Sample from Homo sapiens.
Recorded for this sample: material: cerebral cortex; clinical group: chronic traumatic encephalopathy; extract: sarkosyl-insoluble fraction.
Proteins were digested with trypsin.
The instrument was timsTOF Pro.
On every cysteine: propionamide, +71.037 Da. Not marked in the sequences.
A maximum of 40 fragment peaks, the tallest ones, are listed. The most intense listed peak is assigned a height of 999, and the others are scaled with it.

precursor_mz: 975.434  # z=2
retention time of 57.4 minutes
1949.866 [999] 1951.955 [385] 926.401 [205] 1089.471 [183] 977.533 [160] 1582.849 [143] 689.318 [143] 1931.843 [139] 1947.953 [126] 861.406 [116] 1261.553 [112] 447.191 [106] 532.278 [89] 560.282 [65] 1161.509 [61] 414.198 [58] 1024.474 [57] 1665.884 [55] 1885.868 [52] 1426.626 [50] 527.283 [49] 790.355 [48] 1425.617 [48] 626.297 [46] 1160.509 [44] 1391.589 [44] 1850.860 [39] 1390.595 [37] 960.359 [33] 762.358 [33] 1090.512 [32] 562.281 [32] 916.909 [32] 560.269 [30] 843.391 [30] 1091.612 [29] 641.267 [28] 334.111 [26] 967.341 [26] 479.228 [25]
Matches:
- LGEM[Oxidation]IETAYGENFACSK - high
Modified residues: oxidation on M4; Elemental formula: C83H128N20O30S2; Monoisotopic mass: 1948.8547 Da; Explained intensity: 59%; Cleavages seen: 8 of 16; Protein: Threonine synthase-like 1 (THNSL1, Q8IYQ7); Organism: Homo sapiens; Order not fixed by the main ion series: L1-M4, G10-N12, A14-K17
Assigned peaks:
b(4): 447.19
y(4): 479.23
a(5): 532.28
b(5): 560.27
y(5): 626.30
b(6): 689.32
b(7): 790.36
b(8)-H2O: 843.39
b(8): 861.41
y(8): 926.40
b(9): 1024.47
y(9): 1089.47
y(10): 1160.51
y(10) 13C: 1161.51
y(11): 1261.55
y(12): 1390.60
y(12) 13C: 1391.59
prec: 1949.87